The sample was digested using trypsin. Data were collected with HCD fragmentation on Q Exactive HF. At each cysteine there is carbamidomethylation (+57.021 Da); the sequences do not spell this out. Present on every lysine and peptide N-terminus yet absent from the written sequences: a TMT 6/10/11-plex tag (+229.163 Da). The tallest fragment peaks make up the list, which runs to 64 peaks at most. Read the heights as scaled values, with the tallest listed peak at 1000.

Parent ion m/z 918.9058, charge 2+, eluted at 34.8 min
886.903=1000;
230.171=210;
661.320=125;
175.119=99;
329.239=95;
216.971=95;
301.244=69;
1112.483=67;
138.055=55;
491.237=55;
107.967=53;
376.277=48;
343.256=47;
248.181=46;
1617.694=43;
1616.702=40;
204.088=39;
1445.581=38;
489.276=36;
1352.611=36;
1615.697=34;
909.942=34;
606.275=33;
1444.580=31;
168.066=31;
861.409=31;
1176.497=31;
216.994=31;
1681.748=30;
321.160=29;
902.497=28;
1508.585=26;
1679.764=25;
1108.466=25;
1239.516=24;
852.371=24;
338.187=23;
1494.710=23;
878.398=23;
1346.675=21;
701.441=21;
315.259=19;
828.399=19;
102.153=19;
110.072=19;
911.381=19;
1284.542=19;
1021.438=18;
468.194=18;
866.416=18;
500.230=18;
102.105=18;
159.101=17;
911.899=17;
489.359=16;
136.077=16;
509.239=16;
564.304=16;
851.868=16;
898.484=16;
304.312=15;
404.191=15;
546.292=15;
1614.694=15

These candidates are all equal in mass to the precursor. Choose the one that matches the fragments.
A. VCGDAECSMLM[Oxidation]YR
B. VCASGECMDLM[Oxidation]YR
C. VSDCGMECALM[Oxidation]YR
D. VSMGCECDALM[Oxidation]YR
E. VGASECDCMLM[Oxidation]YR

(A)
Series b and y, matched ions: 13 for A, 7 for B, 6 for C, 6 for D and 7 for E.

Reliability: almost certain, 98%
Annotated peaks: 230.171 is tag ion, 661.320 is b(4), 175.119 is y(1), 329.239 is b(1), 301.244 is a(1), 1445.581 is y(12)-CH4SO isotope, 489.276 is b(2), 1352.611 is b(10), 1444.580 is y(12)-CH4SO, 861.409 is b(6), 1176.497 is y(9), 321.160 is y(2)-NH3, 1508.585 is y(12), 1108.466 is b(8), 1239.516 is b(9), 338.187 is y(2), 1284.542 is y(11)-CH4SO, 1021.438 is b(7), 468.194 is y(3)-NH3, 136.077 is Y immonium, 546.292 is b(3)